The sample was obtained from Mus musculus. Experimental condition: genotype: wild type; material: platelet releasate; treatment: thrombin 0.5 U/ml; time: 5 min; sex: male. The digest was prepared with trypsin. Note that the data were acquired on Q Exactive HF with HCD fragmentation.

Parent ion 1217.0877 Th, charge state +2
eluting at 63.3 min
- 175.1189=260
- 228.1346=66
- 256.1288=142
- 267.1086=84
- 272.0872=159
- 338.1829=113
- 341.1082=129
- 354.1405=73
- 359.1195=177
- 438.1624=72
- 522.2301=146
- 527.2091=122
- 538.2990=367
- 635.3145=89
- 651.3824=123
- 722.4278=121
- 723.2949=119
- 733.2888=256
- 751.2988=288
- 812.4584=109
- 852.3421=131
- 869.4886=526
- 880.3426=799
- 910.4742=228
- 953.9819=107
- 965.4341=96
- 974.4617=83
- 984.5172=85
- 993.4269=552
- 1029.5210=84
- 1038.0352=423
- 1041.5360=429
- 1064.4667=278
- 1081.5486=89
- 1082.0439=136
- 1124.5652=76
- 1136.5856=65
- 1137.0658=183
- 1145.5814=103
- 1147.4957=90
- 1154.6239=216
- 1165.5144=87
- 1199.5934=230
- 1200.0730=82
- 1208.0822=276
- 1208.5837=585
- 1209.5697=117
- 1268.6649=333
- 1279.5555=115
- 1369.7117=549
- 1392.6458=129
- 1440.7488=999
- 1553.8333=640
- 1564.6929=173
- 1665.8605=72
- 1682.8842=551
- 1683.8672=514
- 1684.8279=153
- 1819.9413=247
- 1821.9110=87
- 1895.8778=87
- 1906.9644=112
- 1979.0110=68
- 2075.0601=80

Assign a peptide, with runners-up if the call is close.
[Formyl]-DQSPASHEIATNLGDFAISLYR
Confidence in the match: high
Other candidates: nothing close

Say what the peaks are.
175.1189 y1; 338.1829 y2; 538.2990 y4; 651.3824 y5; 869.4886 y7; 984.5172 y8; 1041.5360 y9; 1154.6239 y10; 1268.6649 y11; 1369.7117 y12; 1440.7488 y13; 1553.8333 y14; 1682.8842 y15; 1819.9413 y16; 910.4742 y16(2+); 1906.9644 y17; 953.9819 y17(2+); 2075.0601 y19; 1038.0352 y19(2+); 1081.5486 y20(2+); 1145.5814 y21(2+); 272.0872 b2; 359.1195 b3; 527.2091 b5; 751.2988 b7; 880.3426 b8; 993.4269 b9; 1064.4667 b10; 1165.5144 b11; 1279.5555 b12; 1392.6458 b13; 1564.6929 b15; 1895.8778 b18; 1665.8605 y15-NH3; 1029.5210 y19-NH3(2+); 1137.0658 y21-NH3(2+); 341.1082 b3-H2O; 438.1624 b4-H2O; 733.2888 b7-H2O; 1147.4957 b11-H2O; 965.4341 a9; 1208.0822 p-H2O(2+); 1208.5837 p-NH3(2+); 228.1346 NL internal; 256.1288 SPA internal; 267.1086 HE internal; 354.1405 SHE internal; 522.2301 PASHE internal; 635.3145 PASHEI internal; 1082.0439 y20(2+) M+1

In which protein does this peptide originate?
Alpha-1-antitrypsin 1-1 (Serpina1a, P07758), residues 36 to 57; number of other genes with the same peptide: 3.

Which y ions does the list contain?
y1, y2, y4, y5, y7, y8, y9, y10, y11, y12, y13, y14, y15, y16, y17, y19, y20 and y21.

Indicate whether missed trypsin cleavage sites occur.
No site was missed.

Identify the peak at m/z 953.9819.
m/z 953.9819: y17(2+), the last 17 residues (SHEIATNLGDFAISLYR), charge 2+.